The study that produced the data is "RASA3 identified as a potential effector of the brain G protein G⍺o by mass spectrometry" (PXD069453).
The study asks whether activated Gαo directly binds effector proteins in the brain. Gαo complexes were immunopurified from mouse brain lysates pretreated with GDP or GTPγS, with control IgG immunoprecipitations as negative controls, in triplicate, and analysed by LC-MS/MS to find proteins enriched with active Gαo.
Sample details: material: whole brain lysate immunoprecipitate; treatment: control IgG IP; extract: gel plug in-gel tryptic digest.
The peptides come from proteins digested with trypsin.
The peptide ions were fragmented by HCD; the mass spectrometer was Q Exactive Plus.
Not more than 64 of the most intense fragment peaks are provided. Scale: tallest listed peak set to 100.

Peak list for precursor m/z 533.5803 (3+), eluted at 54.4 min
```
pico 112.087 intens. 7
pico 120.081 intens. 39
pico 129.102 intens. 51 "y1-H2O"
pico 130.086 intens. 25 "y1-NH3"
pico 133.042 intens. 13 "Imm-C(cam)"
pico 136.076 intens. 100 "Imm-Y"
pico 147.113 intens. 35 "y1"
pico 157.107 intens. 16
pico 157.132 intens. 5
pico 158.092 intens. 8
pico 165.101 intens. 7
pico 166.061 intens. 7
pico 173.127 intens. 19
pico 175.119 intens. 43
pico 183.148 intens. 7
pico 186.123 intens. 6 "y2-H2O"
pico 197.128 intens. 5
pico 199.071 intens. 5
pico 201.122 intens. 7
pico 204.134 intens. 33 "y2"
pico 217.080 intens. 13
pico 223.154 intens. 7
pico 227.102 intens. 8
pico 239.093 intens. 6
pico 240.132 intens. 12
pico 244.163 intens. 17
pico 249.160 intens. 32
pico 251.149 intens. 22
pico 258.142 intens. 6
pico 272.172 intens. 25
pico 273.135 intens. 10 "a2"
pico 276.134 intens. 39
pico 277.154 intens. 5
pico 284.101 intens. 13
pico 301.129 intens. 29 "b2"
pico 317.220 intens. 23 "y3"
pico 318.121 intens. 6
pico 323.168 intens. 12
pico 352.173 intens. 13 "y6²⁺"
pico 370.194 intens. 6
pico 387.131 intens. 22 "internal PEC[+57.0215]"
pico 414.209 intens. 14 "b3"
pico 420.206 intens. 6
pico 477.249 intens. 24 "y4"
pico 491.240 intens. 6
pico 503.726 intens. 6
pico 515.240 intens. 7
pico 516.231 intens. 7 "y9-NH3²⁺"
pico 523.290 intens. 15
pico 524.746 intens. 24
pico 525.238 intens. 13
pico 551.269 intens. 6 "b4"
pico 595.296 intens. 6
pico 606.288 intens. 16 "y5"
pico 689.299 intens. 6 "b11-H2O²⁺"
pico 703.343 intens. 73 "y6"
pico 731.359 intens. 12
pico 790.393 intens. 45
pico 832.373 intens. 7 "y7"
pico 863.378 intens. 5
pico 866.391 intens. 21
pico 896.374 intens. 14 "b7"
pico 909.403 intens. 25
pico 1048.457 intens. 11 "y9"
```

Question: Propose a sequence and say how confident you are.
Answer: YHLHSEEPEC[+57.0215]LGK
Probability: 99%